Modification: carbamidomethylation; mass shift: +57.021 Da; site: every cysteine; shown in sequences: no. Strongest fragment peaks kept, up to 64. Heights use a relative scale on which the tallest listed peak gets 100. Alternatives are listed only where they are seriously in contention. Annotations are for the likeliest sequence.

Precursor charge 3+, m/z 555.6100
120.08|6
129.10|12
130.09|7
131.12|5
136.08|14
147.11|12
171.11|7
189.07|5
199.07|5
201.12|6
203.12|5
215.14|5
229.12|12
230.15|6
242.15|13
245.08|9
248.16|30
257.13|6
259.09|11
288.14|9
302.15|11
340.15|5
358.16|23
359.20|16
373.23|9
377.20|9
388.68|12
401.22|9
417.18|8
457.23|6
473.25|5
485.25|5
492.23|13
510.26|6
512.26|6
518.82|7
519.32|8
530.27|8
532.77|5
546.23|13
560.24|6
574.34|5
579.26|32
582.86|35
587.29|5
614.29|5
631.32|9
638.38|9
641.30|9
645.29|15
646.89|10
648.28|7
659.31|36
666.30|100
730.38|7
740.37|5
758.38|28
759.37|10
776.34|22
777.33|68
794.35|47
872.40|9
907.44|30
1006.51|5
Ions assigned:
m/z 147.11: y1
m/z 248.16: y2
m/z 377.20: y3
m/z 492.23: y4
m/z 579.26: y5
m/z 666.30: y6
m/z 794.35: y7
m/z 907.44: y8
m/z 1006.51: y9
m/z 171.11: b2
m/z 302.15: b3
m/z 401.22: b4
m/z 530.27: b5
m/z 659.31: b6
m/z 758.38: b7
m/z 129.10: y1-18
m/z 130.09: y1-17
m/z 230.15: y2-18
m/z 648.28: y6-18
m/z 776.34: y7-18
m/z 777.33: y7-17
m/z 388.68: y7-18^2+
m/z 512.26: b5-18
m/z 641.30: b6-18
m/z 740.37: b7-18
m/z 373.23: a4
m/z 730.38: a7
m/z 189.07: internal GM
m/z 201.12: internal VE-28
m/z 229.12: internal VE
m/z 242.15: internal LQ
m/z 245.08: internal DE
m/z 259.09: internal EE
m/z 288.14: internal GMV
m/z 340.15: internal VEE-18
m/z 358.16: internal VEE
m/z 417.18: internal GMVE
m/z 457.23: internal VEEV
ID: IGMVEEVLQSSDETK
Certainty: 0.99
Calculated monoisotopic mass: 1663.7975 Da | Organism: Homo sapiens | Residues whose order the peaks leave open: I1-G2

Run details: The sample comes from Homo sapiens. Ions fragmented via HCD.